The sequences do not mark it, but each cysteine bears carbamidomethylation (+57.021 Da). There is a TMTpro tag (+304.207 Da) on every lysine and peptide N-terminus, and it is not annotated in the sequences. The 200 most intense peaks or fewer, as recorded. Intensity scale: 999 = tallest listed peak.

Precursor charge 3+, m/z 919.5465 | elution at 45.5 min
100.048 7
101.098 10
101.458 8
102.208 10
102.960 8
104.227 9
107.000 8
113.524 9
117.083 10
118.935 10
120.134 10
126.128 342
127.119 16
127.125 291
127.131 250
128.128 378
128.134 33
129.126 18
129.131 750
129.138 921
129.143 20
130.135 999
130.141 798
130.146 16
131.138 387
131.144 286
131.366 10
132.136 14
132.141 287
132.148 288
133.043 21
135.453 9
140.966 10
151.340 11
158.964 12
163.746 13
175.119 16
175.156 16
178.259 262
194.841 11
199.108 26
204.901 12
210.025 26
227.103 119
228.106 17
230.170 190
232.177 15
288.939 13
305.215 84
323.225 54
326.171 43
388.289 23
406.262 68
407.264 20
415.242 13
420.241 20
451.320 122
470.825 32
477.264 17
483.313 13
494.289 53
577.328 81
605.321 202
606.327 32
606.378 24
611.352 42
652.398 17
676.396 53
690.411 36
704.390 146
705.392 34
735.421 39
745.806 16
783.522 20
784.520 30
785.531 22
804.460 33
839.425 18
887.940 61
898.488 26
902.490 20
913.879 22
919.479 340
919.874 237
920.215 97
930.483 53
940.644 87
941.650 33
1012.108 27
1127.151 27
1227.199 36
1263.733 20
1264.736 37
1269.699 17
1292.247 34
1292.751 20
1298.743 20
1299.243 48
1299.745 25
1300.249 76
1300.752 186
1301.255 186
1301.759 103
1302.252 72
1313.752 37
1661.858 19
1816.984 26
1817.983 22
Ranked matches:
- TVTEYKIEEDGKK (confidence 0.99)
Elemental formula: C99[13C]28H210N20[15N]8O37
Monoisotopic mass: 2755.6114 Da
Mass error: +2.3 ppm
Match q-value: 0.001
Organism: Mus musculus
Observed mass: 2755.618 Da
Marked peaks: 126.128 (reporter ion) | 127.119 (reporter ion) | 127.125 (reporter ion) | 127.131 (reporter ion) | 128.128 (reporter ion) | 128.134 (reporter ion) | 129.126 (reporter ion) | 129.131 (reporter ion) | 129.138 (reporter ion) | 129.143 (reporter ion) | 130.135 (reporter ion) | 130.141 (reporter ion) | 130.146 (reporter ion) | 131.138 (reporter ion) | 131.144 (reporter ion) | 132.136 (reporter ion) | 132.141 (reporter ion) | 132.148 (reporter ion) | 305.215 (cleaved tag) | 406.262 (b1) | 407.264 (b1 iso1) | 451.320 (y1) | 470.825 (y3^2) | 606.378 (b3) | 735.421 (b4) | 898.488 (b5) | 940.644 (y3) | 941.650 (y3 iso1) | 1313.752 (y6) | 1816.984 (b10) | 1817.983 (b10 iso1)

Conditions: This sample is of Mus musculus origin. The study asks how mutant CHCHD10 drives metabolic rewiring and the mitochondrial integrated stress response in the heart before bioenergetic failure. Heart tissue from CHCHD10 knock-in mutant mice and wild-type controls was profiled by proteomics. The enzyme used for digestion was trypsin. Mass spectrometer: Orbitrap Fusion Lumos. Fragmentation method: HCD.